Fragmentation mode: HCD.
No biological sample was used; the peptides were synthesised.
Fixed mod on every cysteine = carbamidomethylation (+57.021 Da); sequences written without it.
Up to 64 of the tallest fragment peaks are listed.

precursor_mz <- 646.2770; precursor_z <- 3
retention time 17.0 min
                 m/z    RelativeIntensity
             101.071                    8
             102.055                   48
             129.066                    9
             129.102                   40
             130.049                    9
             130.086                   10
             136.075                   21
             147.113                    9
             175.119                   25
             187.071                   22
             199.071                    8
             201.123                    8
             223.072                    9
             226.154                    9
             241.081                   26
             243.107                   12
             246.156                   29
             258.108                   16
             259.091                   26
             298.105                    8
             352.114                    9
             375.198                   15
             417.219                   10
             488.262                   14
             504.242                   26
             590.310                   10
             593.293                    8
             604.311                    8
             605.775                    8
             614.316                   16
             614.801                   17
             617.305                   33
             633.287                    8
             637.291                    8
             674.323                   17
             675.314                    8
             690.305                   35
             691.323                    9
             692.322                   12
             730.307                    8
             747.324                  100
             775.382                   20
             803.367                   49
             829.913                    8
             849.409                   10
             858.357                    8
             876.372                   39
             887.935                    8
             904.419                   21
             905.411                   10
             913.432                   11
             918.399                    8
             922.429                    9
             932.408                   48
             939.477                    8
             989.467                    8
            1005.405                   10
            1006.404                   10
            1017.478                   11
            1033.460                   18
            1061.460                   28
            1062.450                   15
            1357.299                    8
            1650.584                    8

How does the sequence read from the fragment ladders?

With a charge of 3+, the precursor at m/z 646.2770 amounts to 1935.809 Da as a neutral molecule.

The y series is read from the C-terminus and starts from water plus a proton (19.018):
y1 175.119: +156.101 = R
y2 246.156: +71.037 = A
y3 375.198: +129.042 = E
y4 504.242: +129.044 = E
y5 633.287: +129.045 = E
y6 690.305: +57.018 = G
y7 747.324: +57.019 = G
y8 876.372: +129.048 = E
y9 1005.405: +129.033 = E
What is left from the last y ion to MH+: 931.41 = an unresolved gap

b series, reading in from the N-terminus, initial value a proton (1.007):
b ion 417.219: +416.212 = an unresolved gap
b ion 488.262: +71.043 = A
b ion 617.305: +129.043 = E
b ion 674.323: +57.018 = G
b ion 803.367: +129.044 = E
b ion 932.408: +129.041 = E
b ion 1061.460: +129.052 = E

That gives (416.212 Da)AEGEEEEGGEEEAR; these steps do not settle the rest.

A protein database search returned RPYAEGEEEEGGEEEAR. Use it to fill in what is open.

RPY accounts for the 416.212 gap (calc. 416.217).
Total: 1935.808 Da calculated, 1935.809 Da from the precursor.

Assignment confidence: 0.99
Peak assignments: 102.055 Imm-E, 136.075 Imm-Y, 175.119 y1, 187.071 EG internal, 241.081 EE-H2O internal, 246.156 y2, 258.108 AEG internal, 259.091 EE internal, 375.198 y3, 417.219 b3, 488.262 b4, 504.242 y4, 617.305 b5, 633.287 y5, 674.323 b6, 690.305 y6, 730.307 y7-NH3, 747.324 y7, 803.367 b7, 858.357 y8-H2O, 876.372 y8, 904.419 a8, 932.408 b8, 1005.405 y9, 1006.404 y9 isotope, 1033.460 a9, 1061.460 b9